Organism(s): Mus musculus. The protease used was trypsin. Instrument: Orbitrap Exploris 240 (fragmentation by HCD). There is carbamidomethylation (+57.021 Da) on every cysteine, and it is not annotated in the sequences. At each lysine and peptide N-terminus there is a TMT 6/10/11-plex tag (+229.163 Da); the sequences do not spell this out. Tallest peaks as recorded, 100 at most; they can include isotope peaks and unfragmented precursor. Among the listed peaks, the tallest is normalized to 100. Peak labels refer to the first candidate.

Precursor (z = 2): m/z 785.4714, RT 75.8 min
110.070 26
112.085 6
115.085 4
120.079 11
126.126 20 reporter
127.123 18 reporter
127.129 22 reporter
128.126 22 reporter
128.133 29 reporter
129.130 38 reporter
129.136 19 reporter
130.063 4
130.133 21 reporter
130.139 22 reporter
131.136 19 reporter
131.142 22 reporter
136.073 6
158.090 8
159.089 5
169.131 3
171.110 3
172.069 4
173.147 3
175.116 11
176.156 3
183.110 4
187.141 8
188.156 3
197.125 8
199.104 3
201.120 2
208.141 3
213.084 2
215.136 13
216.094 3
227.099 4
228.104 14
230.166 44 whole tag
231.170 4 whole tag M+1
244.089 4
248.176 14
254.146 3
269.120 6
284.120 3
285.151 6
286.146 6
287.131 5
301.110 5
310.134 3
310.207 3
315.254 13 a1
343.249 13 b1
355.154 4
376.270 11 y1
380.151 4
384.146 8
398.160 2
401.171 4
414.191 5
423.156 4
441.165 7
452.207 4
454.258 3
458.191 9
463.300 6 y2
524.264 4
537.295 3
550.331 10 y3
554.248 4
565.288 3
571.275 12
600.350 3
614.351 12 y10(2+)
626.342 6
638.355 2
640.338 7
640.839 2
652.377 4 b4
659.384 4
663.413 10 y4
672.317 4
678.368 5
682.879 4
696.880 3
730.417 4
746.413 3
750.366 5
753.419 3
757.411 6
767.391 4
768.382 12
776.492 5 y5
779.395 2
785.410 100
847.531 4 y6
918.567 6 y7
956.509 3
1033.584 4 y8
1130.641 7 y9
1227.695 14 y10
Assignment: LPPDAALLSSK - 99%
Modifications: only the fixed ones; Cleavages seen: 10 of 10; Protein: TBC1 domain family member 10A (Tbc1d10a, P58802); Position in protein: 412-422; Precursor neutral mass: 1568.928 Da